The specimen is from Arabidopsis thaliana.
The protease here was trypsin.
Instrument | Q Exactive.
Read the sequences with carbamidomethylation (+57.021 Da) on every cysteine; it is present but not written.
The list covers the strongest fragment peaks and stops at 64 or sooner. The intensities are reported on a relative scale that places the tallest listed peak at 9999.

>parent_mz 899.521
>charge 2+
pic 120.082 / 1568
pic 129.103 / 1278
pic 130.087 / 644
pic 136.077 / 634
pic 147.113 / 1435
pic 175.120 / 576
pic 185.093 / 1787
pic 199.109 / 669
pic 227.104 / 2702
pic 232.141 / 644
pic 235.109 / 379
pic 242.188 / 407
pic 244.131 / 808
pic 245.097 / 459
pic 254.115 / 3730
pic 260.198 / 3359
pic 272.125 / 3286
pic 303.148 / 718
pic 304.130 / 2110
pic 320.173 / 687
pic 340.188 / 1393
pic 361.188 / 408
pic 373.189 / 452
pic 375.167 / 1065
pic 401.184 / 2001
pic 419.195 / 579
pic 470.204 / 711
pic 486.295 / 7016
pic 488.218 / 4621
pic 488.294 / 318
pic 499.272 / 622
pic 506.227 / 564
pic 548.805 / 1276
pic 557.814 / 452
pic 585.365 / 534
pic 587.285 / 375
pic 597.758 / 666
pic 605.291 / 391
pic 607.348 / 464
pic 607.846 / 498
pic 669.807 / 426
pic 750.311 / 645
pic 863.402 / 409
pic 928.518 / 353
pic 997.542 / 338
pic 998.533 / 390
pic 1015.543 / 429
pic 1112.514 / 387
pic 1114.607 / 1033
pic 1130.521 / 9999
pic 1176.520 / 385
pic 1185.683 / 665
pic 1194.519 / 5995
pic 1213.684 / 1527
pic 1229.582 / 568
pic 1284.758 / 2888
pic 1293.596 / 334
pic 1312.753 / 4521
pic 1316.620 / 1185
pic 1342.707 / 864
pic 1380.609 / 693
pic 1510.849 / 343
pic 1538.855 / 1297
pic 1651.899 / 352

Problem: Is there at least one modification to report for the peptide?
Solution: No modification to report.

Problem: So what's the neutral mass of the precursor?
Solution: In daltons, 1797.027, from (m/z − 1.00728) × 2.

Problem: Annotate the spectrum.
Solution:
  129.10 y1-H2O
  130.09 y1-NH3
  136.08 Y immonium
  147.11 y1
  242.19 y2-H2O
  260.20 y2
  303.15 b2-NH3
  320.17 b2
  340.19 PEI internal
  486.30 y4
  499.27 b9-H2O 2+
  548.81 b10-H2O 2+
  557.81 b10 2+
  585.37 y5
  587.29 b5-H2O
  605.29 b5
  607.35 b11 2+
  607.85 b11 2+ iso1
  928.52 b8
  997.54 b9-H2O
  998.53 b9-NH3
  1015.54 b9
  1114.61 b10
  1185.68 a11
  1213.68 b11
  1284.76 a12
  1312.75 b12
  1510.85 a14
  1538.86 b14

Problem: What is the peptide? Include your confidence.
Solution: YRPGMPILSVVVPEIK [high, 99%]